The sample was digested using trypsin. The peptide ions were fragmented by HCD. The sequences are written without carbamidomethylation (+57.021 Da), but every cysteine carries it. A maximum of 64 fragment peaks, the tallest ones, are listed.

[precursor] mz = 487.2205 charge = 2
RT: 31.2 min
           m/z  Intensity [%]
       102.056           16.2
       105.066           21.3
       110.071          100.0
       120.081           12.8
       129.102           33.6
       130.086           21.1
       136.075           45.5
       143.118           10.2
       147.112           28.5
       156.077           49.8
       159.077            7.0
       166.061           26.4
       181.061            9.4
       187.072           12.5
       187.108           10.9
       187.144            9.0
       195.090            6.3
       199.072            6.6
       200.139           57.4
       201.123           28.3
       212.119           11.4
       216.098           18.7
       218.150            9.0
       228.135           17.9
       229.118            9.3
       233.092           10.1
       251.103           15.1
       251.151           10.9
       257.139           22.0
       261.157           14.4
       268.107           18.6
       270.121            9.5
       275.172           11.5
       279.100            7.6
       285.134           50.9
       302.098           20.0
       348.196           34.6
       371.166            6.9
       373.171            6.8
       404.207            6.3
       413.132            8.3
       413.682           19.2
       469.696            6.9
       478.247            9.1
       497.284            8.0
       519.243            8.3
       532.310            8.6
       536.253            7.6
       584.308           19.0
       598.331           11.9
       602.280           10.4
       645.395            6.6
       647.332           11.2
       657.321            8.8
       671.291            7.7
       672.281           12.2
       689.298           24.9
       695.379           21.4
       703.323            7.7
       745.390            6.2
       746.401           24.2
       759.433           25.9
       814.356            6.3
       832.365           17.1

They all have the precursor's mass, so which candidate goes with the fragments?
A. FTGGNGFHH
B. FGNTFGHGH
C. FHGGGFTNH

Selected: C, FHGGGFTNH.

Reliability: almost certain
Peak identities: 110.071 is imm(H), 120.081 is imm(F), 156.077 is y1+, 257.139 is a2+, 270.121 is y2+, 285.134 is b2+, 371.166 is y3+, 413.682 is y8++, 671.291 is y7-H2O+, 689.298 is y7+